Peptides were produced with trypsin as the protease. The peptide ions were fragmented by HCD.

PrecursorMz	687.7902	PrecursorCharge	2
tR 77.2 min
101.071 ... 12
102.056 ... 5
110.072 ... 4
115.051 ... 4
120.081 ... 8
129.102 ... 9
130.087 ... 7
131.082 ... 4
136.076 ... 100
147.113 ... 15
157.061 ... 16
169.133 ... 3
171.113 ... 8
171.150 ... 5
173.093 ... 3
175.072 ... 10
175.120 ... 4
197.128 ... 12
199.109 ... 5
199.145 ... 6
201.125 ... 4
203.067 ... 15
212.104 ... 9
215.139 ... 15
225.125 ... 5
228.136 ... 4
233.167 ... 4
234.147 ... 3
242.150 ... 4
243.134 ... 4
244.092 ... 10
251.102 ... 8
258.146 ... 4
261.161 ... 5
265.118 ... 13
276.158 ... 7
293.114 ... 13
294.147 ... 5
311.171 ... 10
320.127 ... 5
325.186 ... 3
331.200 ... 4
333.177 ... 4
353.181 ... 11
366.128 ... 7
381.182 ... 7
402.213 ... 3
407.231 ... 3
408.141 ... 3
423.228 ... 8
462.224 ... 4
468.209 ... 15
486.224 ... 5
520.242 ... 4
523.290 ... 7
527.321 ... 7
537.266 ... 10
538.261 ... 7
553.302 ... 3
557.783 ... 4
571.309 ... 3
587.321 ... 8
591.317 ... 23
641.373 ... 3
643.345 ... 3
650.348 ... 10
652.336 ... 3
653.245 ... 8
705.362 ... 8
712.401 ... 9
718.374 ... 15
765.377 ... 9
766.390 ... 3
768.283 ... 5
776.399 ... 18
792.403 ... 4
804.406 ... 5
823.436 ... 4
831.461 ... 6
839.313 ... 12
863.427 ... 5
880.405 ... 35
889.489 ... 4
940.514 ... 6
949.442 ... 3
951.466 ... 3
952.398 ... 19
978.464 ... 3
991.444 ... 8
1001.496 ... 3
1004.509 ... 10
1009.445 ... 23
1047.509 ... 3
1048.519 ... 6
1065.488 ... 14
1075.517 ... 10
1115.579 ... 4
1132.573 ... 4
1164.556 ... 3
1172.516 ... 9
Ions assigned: [(147.113, "y1 +K"), (276.158, "y2 +E"), (423.228, "y3 +F"), (537.266, "y4 +N"), (650.348, "y5 +L"), (765.377, "y6 +D"), (880.405, "y7 +D"), (1009.445, "y8 +E"), (1172.516, "y9 +Y"), (203.067, "b2 +SD"), (366.128, "b3 +Y"), (129.102, "y1-H2O"), (130.087, "y1-NH3"), (258.146, "y2-H2O"), (520.242, "y4-NH3"), (991.444, "y8-H2O"), (175.072, "a2"), (408.141, "internal DYE"), (102.056, "imm. E"), (120.081, "imm. F"), (136.076, "imm. Y")]
Proposed peptide: SDYEDDLNFEK (firm, 99%)
Modified residues: none | Error: +2.6 ppm | Intensity explained: 36% | Backbone bonds with an ion: 9 of 10 | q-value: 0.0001 | Order not fixed by the main ion series: S1-D2